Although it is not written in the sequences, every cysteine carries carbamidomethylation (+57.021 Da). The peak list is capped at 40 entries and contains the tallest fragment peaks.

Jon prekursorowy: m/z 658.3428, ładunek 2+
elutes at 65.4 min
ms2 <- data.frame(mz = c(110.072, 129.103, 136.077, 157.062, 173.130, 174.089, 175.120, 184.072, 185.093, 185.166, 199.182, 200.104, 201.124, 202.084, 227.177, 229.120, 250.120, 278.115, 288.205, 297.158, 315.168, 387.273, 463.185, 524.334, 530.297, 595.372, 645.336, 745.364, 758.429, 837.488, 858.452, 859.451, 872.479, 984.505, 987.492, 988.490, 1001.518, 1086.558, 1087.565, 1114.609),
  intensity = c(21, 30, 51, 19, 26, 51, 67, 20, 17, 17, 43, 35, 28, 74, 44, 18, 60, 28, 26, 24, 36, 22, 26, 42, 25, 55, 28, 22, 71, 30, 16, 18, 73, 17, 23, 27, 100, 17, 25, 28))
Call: NSLENYAHVLR, confident, 99%
Chemical formula: C57H90N18O18
Monoisotopic mass: 1314.6680 Da
Precursor error: +2.3 ppm
Share of listed intensity explained: 66%
Bonds covered: 9 of 10
Precursor neutral mass: 1314.671 Da
Peak identities:
m/z 110.07: immonium H
m/z 136.08: immonium Y
m/z 173.13: internal SL-CO
m/z 174.09: a2
m/z 175.12: y1
m/z 184.07: b2-H2O
m/z 201.12: internal SL
m/z 202.08: b2
m/z 250.12: internal NY-CO
m/z 278.12: internal NY
m/z 288.21: y2
m/z 297.16: b3-H2O
m/z 315.17: b3
m/z 387.27: y3
m/z 524.33: y4
m/z 595.37: y5
m/z 758.43: y6
m/z 872.48: y7
m/z 984.51: y8-NH3
m/z 1001.52: y8
m/z 1114.61: y9

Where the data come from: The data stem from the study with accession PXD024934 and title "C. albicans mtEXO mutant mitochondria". Sample organism: Candida albicans. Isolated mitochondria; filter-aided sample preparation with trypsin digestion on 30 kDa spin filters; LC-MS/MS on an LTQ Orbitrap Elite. Recorded for this sample: material: isolated mitochondria; extract: FASP trypsin digest. Digestion was done with trypsin. Fragmentation by HCD; spectra measured on LTQ Orbitrap Elite.